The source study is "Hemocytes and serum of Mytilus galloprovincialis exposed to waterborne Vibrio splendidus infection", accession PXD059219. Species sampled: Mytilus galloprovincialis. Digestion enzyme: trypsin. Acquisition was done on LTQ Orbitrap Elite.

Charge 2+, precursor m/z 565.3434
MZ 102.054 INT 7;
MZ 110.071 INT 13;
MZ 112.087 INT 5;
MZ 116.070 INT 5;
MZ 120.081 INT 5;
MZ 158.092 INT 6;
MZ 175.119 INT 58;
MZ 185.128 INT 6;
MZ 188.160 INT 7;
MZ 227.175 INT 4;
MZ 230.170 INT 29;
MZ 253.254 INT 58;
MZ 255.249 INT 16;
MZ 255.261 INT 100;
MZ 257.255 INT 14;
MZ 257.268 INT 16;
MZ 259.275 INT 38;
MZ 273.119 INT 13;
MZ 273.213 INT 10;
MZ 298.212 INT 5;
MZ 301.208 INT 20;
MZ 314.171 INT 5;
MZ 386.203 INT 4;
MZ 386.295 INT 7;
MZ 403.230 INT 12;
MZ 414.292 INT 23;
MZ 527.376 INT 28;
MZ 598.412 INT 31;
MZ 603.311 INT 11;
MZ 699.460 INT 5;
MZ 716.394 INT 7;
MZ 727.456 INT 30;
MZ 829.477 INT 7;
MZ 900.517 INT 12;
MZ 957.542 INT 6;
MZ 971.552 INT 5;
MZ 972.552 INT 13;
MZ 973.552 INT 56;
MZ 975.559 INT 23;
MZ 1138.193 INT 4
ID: (tmt)-ALLAEIDR (0.98)
Mass error: +1.5 ppm | Backbone bonds with an ion: 6 of 7 | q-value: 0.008 | Source protein: Uncharacterized protein (MGAL_10B077567, A0A8B6HIW0) | Taxon: Mytilus galloprovincialis | Neutral mass: 1128.672 Da
Peak annotations:
102.054	Imm-E
112.087	Imm-R-NH3
158.092	y1-NH3
175.119	y1
230.170	intact tag
273.119	y2-NH3
273.213	a1
298.212	internal LLA
301.208	b1
314.171	internal LAE
386.203	y3-NH3
386.295	a2
403.230	y3
414.292	b2
527.376	b3
598.412	b4
603.311	y5
699.460	a5
716.394	y6
727.456	b5
829.477	y7